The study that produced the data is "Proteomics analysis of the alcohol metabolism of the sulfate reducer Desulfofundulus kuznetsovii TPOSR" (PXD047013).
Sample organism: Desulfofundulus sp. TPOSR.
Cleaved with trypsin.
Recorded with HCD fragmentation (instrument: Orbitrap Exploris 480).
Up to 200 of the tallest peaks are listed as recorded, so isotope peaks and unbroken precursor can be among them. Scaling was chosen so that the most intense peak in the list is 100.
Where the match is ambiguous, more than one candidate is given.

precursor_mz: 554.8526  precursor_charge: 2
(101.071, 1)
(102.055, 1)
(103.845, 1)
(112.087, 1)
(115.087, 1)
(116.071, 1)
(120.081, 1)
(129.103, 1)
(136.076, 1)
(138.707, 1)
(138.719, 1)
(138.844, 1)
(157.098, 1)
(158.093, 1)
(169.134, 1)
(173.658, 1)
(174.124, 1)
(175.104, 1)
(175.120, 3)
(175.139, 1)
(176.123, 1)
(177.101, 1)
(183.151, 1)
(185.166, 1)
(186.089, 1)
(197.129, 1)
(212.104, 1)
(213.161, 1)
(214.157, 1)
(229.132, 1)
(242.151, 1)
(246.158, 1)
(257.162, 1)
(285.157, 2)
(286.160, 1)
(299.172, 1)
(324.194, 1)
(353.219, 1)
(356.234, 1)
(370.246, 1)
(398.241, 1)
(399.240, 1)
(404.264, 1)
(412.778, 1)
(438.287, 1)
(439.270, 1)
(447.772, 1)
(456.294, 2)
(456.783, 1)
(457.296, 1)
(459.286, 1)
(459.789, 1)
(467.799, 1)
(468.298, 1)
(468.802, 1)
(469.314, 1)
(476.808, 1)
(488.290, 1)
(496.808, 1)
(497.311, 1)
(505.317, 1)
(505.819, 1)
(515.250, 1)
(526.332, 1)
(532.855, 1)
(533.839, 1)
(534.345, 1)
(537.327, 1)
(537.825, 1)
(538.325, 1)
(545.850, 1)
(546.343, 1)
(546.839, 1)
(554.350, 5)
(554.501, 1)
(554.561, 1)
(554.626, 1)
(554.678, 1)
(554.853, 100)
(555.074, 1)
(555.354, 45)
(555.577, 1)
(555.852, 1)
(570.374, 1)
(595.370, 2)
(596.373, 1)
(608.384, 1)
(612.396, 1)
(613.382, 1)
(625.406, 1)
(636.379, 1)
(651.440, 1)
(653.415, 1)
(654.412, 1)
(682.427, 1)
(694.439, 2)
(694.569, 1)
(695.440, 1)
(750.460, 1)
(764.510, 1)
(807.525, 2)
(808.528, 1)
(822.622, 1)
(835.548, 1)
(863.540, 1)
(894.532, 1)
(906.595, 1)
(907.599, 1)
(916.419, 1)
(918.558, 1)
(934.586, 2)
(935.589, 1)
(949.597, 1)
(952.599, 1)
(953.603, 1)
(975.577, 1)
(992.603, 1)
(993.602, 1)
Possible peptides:
* VGQLVRPLAR (firm, 99%)
Elemental formula: C49H89N17O12; Monoisotopic mass: 1107.6877 Da; Intensity explained: 92%; Backbone bonds with an ion: 9 of 9; From protein: Histidinol dehydrogenase (hisD, A0A1M6IUS5); Measured neutral mass: 1107.691 Da; Specificity: one end was not made by the enzyme; Residues whose order the peaks leave open: none
Ion assignments: 101.071 [Imm-Q]; 112.087 [Imm-R-NH3]; 129.103 [a2]; 157.098 [b2]; 158.093 [y1-NH3]; 175.120 [y1]; 176.123 [y1 M+1]; 185.166 [int. LV-CO]; 186.089 [int. GQ]; 213.161 [int. LV]; 214.157 [int. QL-CO]; 229.132 [y2-NH3]; 242.151 [int. QL]; 246.158 [y2]; 257.162 [a3]; 285.157 [b3]; 286.160 [b3 M+1]; 299.172 [int. GQL]; 356.234 [y6(2+)]; 370.246 [a4]; 398.241 [b4]; 399.240 [b4 M+1]; 404.264 [y7-NH3(2+)]; 412.778 [y7(2+)]; 439.270 [y4-NH3]; 456.294 [y4]; 457.296 [y4 M+1]; 459.286 [b9-NH3(2+)]; 459.789 [b9-NH3(2+) M+1]; 467.799 [b9(2+)]; 468.298 [y8-NH3(2+)]; 468.802 [y8-NH3(2+) M+1]; 469.314 [a5]; 476.808 [y8(2+)]; 496.808 [y9-NH3(2+)]; 497.311 [b5]; 505.317 [y9(2+)]; 505.819 [y9(2+) M+1]; 545.850 [prec-H2O(2+)]; 546.343 [prec-NH3(2+)]; 546.839 [prec-NH3(2+) M+1]; 554.853 [prec(2+)]; 555.354 [prec(2+) M+1]; 555.852 [prec(2+) M+2]; 595.370 [y5-NH3]; 596.373 [y5-NH3 M+1]; 612.396 [y5]; 636.379 [b6-NH3]; 653.415 [b6]; 694.439 [y6-NH3]; 695.440 [y6-NH3 M+1]; 750.460 [b7]; 807.525 [y7-NH3]; 808.528 [y7-NH3 M+1]; 863.540 [b8]; 906.595 [a9]; 907.599 [a9 M+1]; 934.586 [b9]; 935.589 [b9 M+1]; 952.599 [y8]; 953.603 [y8 M+1]; 992.603 [y9-NH3]; 993.602 [y9-NH3 M+1]